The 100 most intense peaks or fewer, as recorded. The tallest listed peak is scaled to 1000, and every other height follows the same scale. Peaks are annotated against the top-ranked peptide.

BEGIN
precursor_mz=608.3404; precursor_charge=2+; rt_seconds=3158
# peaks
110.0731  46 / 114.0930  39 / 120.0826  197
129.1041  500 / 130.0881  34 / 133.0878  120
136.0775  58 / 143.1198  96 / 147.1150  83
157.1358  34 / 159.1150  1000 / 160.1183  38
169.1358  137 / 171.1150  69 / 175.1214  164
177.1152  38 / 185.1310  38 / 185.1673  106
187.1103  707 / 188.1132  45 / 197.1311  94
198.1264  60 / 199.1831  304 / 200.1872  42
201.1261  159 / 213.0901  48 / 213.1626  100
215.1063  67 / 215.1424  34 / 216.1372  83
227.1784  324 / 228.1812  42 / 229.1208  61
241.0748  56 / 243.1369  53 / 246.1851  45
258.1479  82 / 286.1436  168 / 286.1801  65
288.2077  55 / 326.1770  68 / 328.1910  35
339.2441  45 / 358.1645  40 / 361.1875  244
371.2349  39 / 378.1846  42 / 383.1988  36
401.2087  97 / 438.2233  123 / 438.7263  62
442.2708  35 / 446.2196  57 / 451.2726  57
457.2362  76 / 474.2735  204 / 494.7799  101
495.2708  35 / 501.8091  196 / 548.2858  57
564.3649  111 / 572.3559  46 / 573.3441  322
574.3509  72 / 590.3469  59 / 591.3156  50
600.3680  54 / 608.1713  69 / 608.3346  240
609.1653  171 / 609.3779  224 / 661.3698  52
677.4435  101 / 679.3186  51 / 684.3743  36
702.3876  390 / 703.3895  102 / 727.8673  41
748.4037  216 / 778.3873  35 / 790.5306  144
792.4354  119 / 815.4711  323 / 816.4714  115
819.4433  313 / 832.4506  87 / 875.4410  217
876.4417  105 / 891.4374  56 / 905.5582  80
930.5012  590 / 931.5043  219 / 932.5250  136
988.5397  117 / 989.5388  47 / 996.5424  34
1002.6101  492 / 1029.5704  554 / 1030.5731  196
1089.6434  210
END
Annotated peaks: 159.1150 a_2, 160.1183 a_2 13C, 175.1214 y_1, 187.1103 b_2, 188.1132 b_2 13C, 286.1801 b_3, 328.1910 internal-VDL, 358.1645 internal-DLE, 361.1875 y_3, 383.1988 b_4-H2O, 401.2087 b_4, 457.2362 y_8-NH3++, 474.2735 y_4, 573.3441 y_5, 574.3509 y_5 13C, 684.3743 y_6-H2O, 702.3876 y_6, 703.3895 y_6 13C, 815.4711 y_7, 816.4714 y_7 13C, 930.5012 y_8, 931.5043 y_8 13C, 1029.5704 y_9, 1030.5731 y_9 13C
Peptide call: SVVDLEVLGER
Match probability: 0.99
PTMs: none; Chemical formula: C52H90N14O19; Error: +12.8 ppm; Explained intensity: 41%; Bond coverage: 8 of 10; Precursor neutral mass: 1214.666 Da; Order not fixed by the main ion series: S1-V2, G9-E10

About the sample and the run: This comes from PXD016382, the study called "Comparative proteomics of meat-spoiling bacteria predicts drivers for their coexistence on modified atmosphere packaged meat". Experimental condition: material: bacterial cells; medium: meat simulation medium; time: exponential growth phase. Digest: trypsin. MS2 spectra: HCD, acquired on Q Exactive HF-X.